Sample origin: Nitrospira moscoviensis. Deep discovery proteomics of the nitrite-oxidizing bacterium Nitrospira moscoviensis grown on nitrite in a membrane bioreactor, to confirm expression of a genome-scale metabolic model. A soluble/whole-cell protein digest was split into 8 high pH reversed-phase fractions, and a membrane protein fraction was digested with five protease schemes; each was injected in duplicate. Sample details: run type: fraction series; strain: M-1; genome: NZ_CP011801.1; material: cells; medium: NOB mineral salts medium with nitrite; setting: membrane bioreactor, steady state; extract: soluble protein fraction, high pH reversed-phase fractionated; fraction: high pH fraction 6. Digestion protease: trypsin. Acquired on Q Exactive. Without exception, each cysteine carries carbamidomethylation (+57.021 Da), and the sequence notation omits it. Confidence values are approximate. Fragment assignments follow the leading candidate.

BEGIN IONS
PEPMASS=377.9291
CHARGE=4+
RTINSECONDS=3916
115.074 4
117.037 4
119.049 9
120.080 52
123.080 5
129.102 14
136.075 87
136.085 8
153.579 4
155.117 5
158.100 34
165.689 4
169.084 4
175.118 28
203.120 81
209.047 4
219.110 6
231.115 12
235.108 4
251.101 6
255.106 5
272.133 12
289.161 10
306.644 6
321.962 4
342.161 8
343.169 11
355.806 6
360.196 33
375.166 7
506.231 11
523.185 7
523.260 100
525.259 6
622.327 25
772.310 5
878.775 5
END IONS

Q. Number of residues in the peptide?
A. 12 residues.

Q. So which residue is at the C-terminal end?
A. Arginine, R.

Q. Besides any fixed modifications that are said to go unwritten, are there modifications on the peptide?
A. No modification to report.

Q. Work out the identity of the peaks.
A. 120.080 (imm F), 136.075 (imm Y), 175.118 (y1), 203.120 (internal MV-CO), 219.110 (internal FA), 231.115 (internal MV), 235.108 (internal YA), 272.133 (y2-NH3), 289.161 (y2), 343.169 (y3-NH3), 360.196 (y3), 375.166 (b3), 506.231 (y4-NH3), 523.260 (y4), 622.327 (y5)

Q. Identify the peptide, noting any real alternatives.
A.
  MKDYFAMVYANR | 99%

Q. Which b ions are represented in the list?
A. b3.

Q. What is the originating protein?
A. Putative Nitrite oxidoreductase, alpha subunit (NITMOv2_4534, A0A0K2GIY8), residues 754 to 765 (not unique: other genes encoding it, 1).